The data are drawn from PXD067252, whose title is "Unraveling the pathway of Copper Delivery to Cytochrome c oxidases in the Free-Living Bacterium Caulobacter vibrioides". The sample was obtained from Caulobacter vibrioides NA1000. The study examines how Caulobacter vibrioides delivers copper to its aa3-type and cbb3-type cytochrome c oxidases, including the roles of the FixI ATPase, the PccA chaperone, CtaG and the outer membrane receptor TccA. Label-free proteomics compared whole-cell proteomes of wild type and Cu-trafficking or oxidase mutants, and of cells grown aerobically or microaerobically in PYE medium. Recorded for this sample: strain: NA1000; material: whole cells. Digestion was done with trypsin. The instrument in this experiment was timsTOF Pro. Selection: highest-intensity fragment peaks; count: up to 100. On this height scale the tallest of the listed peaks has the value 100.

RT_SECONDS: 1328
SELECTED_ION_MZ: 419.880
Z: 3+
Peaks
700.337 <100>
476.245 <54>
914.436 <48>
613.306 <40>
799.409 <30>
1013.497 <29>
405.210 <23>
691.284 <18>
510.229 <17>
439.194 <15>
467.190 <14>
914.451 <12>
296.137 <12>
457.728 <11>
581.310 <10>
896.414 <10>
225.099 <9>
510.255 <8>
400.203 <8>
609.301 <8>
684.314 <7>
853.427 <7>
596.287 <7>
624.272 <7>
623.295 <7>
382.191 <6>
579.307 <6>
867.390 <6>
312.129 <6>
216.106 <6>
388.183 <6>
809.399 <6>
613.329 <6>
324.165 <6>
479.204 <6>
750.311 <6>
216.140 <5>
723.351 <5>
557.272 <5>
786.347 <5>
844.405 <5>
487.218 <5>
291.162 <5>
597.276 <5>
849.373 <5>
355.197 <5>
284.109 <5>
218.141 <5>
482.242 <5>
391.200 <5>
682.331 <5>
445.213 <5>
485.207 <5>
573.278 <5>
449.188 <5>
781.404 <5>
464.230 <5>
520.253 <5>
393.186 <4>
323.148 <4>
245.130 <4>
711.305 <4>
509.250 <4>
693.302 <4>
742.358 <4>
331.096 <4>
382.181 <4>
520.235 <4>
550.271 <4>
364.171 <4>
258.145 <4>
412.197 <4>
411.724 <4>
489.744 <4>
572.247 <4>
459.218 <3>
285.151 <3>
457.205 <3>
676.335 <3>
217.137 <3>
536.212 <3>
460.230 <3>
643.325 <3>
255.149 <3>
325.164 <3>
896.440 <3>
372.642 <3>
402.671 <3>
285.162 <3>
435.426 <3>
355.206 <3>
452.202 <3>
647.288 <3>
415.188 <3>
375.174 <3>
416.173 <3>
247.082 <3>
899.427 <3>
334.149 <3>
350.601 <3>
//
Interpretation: LMVDVSHANSGK
Reliability: low, 50%
Next best: IMVDVSHANSGK, low, 50%
These differ only by I and L, which have the same mass.
Neutral mass: 1256.618 Da
Annotation, taking the likeliest candidate: 217.137 = a2; 225.099 = internal-SH; 245.130 = b2; 291.162 = y3; 296.137 = internal-SHA; 323.148 = internal-HAN; 324.165 = internal-VSH; 388.183 = y4-NH3; 391.200 = y8-H2O 2+; 400.203 = y8 2+; 405.210 = y4; 439.194 = internal-DVSH; 445.213 = internal-MVDV; 457.728 = y9 2+; 459.218 = y5-NH3; 476.245 = y5; 596.287 = y6-NH3; 613.306 = y6; 682.331 = y7-H2O; 700.337 = y7; 781.404 = y8-H2O; 799.409 = y8; 853.427 = b8; 896.414 = y9-H2O; 914.436 = y9; 1013.497 = y10